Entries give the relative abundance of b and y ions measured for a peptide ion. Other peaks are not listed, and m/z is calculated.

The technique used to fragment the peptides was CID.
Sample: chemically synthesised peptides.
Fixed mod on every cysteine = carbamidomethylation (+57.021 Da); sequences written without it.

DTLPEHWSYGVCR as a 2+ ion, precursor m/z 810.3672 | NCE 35
330.166 1 b(3)
335.150 2 y(2)
347.164 1 b(6)²⁺
371.171 1 y(6)²⁺
427.219 1 b(4)
434.218 1 y(3)
440.203 1 b(7)²⁺
464.211 1 y(7)²⁺
491.239 8 y(4)
532.740 23 y(8)²⁺
556.261 1 b(5)
565.251 1 b(9)²⁺
593.762 1 b(10)²⁺
597.261 2 y(9)²⁺
643.296 1 b(11)²⁺
645.788 100 y(10)²⁺
654.303 8 y(5)
693.320 7 b(6)
702.330 17 y(11)²⁺
723.311 1 b(12)²⁺
741.335 31 y(6)
752.854 45 y(12)²⁺
879.400 8 b(7)
927.414 36 y(7)
966.432 3 b(8)
1064.473 16 y(8)
1129.495 2 b(9)
1186.516 1 b(10)
1193.516 4 y(9)
1285.585 3 b(11)
1290.568 25 y(10)
1403.652 1 y(11)
1445.615 2 b(12)

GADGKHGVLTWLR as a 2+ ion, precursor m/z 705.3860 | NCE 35
244.093 4 b(3)
288.203 4 y(2)
301.114 7 b(4)
312.148 2 b(7)²⁺
394.245 1 y(6)²⁺
418.225 5 b(9)²⁺
429.209 12 b(5)
474.282 9 y(3)
491.285 26 y(8)²⁺
555.333 5 y(9)²⁺
561.788 3 b(11)²⁺
566.268 7 b(6)
575.330 19 y(4)
583.843 50 y(10)²⁺
618.330 5 b(12)²⁺
623.290 9 b(7)
641.357 32 y(11)²⁺
688.414 100 y(5)
722.358 7 b(8)
787.482 8 y(6)
835.442 7 b(9)
844.504 65 y(7)
936.490 4 b(10)
981.563 93 y(8)
1109.658 3 y(9)
1122.569 4 b(11)
1166.679 2 y(10)
1235.653 7 b(12)
1281.706 1 y(11)

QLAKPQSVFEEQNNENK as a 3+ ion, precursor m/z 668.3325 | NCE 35
221.145 2 b(4)²⁺
242.150 7 b(2)
261.156 18 y(2)
269.671 3 b(5)²⁺
309.646 1 y(5)²⁺
313.187 14 b(3)
377.216 3 b(7)²⁺
390.198 17 y(3)
426.751 25 b(8)²⁺
438.196 9 y(7)²⁺
441.282 12 b(4)
500.285 38 b(9)²⁺
502.718 24 y(8)²⁺
504.241 40 y(4)
538.335 22 b(5)
564.806 21 b(10)²⁺
576.252 65 y(9)²⁺
618.284 66 y(5)
625.786 33 y(10)²⁺
629.327 42 b(11)²⁺
669.302 1 y(11)²⁺
693.357 24 b(12)²⁺
733.331 17 y(12)²⁺
746.343 48 y(6)
750.378 26 b(13)²⁺
753.425 20 b(7)
781.858 40 y(13)²⁺
807.400 27 b(14)²⁺
845.905 19 y(14)²⁺
852.494 26 b(8)
871.921 39 b(15)²⁺
875.385 83 y(7)
881.424 100 y(15)²⁺
928.942 20 b(16)²⁺
999.562 7 b(9)
1004.428 46 y(8)
1151.496 50 y(9)
1250.565 3 y(10)
1257.647 3 b(11)
1337.597 1 y(11)
1385.706 1 b(12)
1562.708 1 y(13)

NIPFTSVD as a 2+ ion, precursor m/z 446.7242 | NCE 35
134.045 8 y(1)
228.134 43 b(2)
233.113 15 y(2)
320.145 1 y(3)
325.187 2 b(3)
421.193 8 y(4)
472.255 2 b(4)
573.303 2 b(5)
660.335 11 b(6)
665.314 100 y(6)
759.404 19 b(7)
778.398 2 y(7)

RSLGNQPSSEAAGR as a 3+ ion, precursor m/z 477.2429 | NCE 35
152.092 1 y(3)²⁺
175.119 5 y(1)
179.116 1 b(3)²⁺
187.611 2 y(4)²⁺
207.627 1 b(4)²⁺
232.140 13 y(2)
244.140 4 b(2)
252.132 1 y(5)²⁺
264.648 12 b(5)²⁺
295.648 9 y(6)²⁺
303.178 28 y(3)
328.677 84 b(6)²⁺
339.164 1 y(7)²⁺
357.224 22 b(3)
374.215 39 y(4)
377.204 11 b(7)²⁺
387.691 95 y(8)²⁺
414.246 18 b(4)
420.720 50 b(8)²⁺
451.720 11 y(9)²⁺
503.257 28 y(5)
508.741 2 y(10)²⁺
528.289 45 b(5)
528.757 45 b(10)²⁺
537.252 5 y(11)²⁺
564.276 33 b(11)²⁺
590.289 46 y(6)
593.794 7 y(12)²⁺
599.794 15 b(12)²⁺
628.305 5 b(13)²⁺
637.310 7 y(13)²⁺
656.347 100 b(6)
677.321 16 y(7)
753.400 1 b(7)
774.374 75 y(8)
840.432 4 b(8)
902.433 1 y(9)
927.464 1 b(9)
1056.507 1 b(10)

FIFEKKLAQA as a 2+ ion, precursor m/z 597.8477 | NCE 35
218.114 4 y(2)
261.160 14 b(2)
289.151 4 y(3)
329.716 1 y(6)²⁺
333.186 1 b(5)²⁺
394.237 1 y(7)²⁺
397.234 1 b(6)²⁺
402.235 2 y(4)
408.228 8 b(3)
467.771 100 y(8)²⁺
524.313 19 y(9)²⁺
530.330 17 y(5)
537.271 8 b(4)
553.324 28 b(9)²⁺
658.425 24 y(6)
665.366 2 b(5)
787.467 17 y(7)
793.461 4 b(6)
906.545 8 b(7)
934.536 47 y(8)
977.582 16 b(8)
1047.620 1 y(9)

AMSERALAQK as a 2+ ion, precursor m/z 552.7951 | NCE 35
203.085 8 b(2)
265.668 1 y(5)²⁺
275.171 9 y(2)
288.134 1 b(5)²⁺
290.117 4 b(3)
323.652 1 b(6)²⁺
343.719 5 y(6)²⁺
346.208 33 y(3)
380.195 2 b(7)²⁺
408.240 8 y(7)²⁺
415.713 6 b(8)²⁺
419.159 4 b(4)
451.756 53 y(8)²⁺
459.293 15 y(4)
479.742 11 b(9)²⁺
517.277 19 y(9)²⁺
530.330 44 y(5)
575.261 12 b(5)
646.298 18 b(6)
686.431 19 y(6)
759.382 77 b(7)
815.473 4 y(7)
830.419 86 b(8)
902.505 38 y(8)
958.477 100 b(9)
1033.546 1 y(9)

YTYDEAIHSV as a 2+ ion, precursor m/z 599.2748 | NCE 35
205.118 3 y(2)
265.118 30 b(2)
328.174 1 y(6)²⁺
342.177 28 y(3)
428.182 1 b(3)
455.261 11 y(4)
467.219 15 y(8)²⁺
497.219 3 b(8)²⁺
517.743 3 y(9)²⁺
526.298 23 y(5)
540.735 8 b(9)²⁺
543.209 11 b(4)
655.341 18 y(6)
672.251 6 b(5)
743.288 6 b(6)
770.368 32 y(7)
856.372 11 b(7)
933.431 100 y(8)
993.431 7 b(8)
1034.479 7 y(9)
1080.463 1 b(9)

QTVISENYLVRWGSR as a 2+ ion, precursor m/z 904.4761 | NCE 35
262.151 5 y(2)
319.172 6 y(3)
329.182 21 b(3)
437.256 2 y(7)²⁺
442.266 10 b(4)
505.252 60 y(4)
518.788 5 y(8)²⁺
529.298 8 b(5)
575.809 100 y(9)²⁺
640.331 20 y(10)²⁺
658.341 8 b(6)
661.353 9 y(5)
683.847 21 y(11)²⁺
740.389 37 y(12)²⁺
745.394 5 b(12)²⁺
760.421 20 y(6)
772.384 23 b(7)
789.923 19 y(13)²⁺
817.420 7 b(14)²⁺
840.447 100 y(14)²⁺
1036.569 4 y(8)
1048.531 1 b(9)
1150.612 24 y(9)
1279.654 5 y(10)
1303.700 32 b(11)
1366.686 14 y(11)
1479.770 3 y(12)
1489.780 10 b(12)
1546.801 20 b(13)
1578.839 6 y(13)
1633.833 25 b(14)

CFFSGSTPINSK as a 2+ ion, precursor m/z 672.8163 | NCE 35
234.145 7 y(2)
308.106 37 b(2)
330.190 2 y(6)²⁺
348.188 16 y(3)
402.217 2 y(8)²⁺
455.175 63 b(3)
461.272 5 y(4)
519.267 7 y(10)²⁺
542.207 23 b(4)
558.325 94 y(5)
599.228 17 b(5)
659.372 28 y(6)
686.260 12 b(6)
746.404 25 y(7)
787.308 31 b(7)
803.426 61 y(8)
884.361 5 b(8)
890.458 100 y(9)
997.445 8 b(9)
1037.526 96 y(10)
1111.488 8 b(10)
1184.595 1 y(11)
1198.520 6 b(11)

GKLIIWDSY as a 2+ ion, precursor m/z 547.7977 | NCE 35
182.081 10 y(1)
186.124 3 b(2)
269.113 14 y(2)
299.208 3 b(3)
356.231 1 b(6)²⁺
384.140 26 y(3)
412.292 68 b(4)
413.745 1 b(7)²⁺
457.261 2 b(8)²⁺
519.287 1 y(8)²⁺
525.376 100 b(5)
570.219 69 y(4)
683.304 62 y(5)
711.455 52 b(6)
796.388 4 y(6)
826.482 12 b(7)
909.472 6 y(7)
913.514 15 b(8)